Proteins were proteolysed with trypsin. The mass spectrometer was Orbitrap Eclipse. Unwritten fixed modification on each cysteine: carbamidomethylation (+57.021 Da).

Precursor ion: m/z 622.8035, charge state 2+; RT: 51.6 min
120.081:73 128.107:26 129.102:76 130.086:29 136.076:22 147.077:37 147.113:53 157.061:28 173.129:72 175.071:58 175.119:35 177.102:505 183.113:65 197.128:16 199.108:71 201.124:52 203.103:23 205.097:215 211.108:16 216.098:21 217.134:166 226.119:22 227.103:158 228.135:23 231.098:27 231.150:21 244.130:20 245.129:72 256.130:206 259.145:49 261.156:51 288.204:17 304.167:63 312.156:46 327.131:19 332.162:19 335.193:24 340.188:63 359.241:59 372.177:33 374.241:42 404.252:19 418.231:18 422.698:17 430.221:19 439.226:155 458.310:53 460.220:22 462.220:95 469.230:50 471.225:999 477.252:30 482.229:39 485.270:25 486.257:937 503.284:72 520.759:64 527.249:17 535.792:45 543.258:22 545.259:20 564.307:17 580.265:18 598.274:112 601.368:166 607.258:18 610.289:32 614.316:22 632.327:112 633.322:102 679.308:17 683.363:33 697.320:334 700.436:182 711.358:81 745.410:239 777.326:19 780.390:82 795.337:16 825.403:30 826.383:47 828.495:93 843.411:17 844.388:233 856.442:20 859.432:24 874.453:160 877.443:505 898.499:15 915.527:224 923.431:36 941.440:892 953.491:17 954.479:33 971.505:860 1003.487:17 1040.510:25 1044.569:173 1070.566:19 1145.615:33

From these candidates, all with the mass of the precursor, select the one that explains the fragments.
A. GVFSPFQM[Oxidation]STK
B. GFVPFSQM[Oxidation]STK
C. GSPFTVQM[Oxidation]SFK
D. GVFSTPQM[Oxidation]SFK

Best fit: B

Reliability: 99%
Ion assignments:
147.11 → y1
335.19 → y3
482.23 → y4
610.29 → y5
697.32 → y6
844.39 → y7
422.70 → y7²⁺
941.44 → y8
471.23 → y8²⁺
1040.51 → y9
520.76 → y9²⁺
205.10 → b2
304.17 → b3
129.10 → y1-H2O
130.09 → y1-NH3
418.23 → y4-CH4SO
633.32 → y6-CH4SO
679.31 → y6-H2O
780.39 → y7-CH4SO
826.38 → y7-H2O
877.44 → y8-CH4SO
923.43 → y8-H2O
439.23 → y8-CH4SO²⁺
462.22 → y8-H2O²⁺
177.10 → a2
332.16 → int PFS
460.22 → int PFSQ
607.26 → int PFSQM[Oxidation]
120.08 → Imm-F
Likely interfering peptide: SSVPEIEELNK, 2+, precursor 622.82. Ions: b2 175.07, y2 261.16, y3 374.24, y4 503.28, y5 632.33, y6 745.41, y7 874.45, y8 971.51